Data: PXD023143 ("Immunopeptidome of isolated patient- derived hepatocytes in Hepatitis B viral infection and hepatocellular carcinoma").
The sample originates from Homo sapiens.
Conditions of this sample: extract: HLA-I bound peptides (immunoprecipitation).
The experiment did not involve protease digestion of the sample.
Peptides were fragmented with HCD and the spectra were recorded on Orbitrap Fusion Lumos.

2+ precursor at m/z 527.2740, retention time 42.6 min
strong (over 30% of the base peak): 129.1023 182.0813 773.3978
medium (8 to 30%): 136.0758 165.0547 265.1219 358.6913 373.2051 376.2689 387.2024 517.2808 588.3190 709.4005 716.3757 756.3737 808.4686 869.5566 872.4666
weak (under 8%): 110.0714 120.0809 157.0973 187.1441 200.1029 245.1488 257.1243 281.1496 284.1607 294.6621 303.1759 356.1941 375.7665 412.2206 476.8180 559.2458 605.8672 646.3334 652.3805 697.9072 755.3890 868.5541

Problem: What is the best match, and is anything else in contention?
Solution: KM(ox)AGIAQGVY (99%)

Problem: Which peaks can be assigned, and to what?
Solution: {"int. GV-CO": 129.10, "imm. Y": 136.08, "int. GV": 157.10, "y(1)": 182.08, "int. AQ": 200.10, "int. AQG": 257.12, "y(2)": 281.15, "b(6)²⁺": 294.66, "int. AQGV": 356.19, "b(7)²⁺": 358.69, "b(8)²⁺": 387.20, "b(5)": 517.28, "b(6)": 588.32, "b(7)-CH4SO": 652.38, "b(8)-CH4SO": 709.40, "b(7)": 716.38, "b(8)-H2O": 755.39, "b(8)-NH3": 756.37, "b(8)": 773.40, "b(9)-CH4SO": 808.47, "b(9)": 872.47}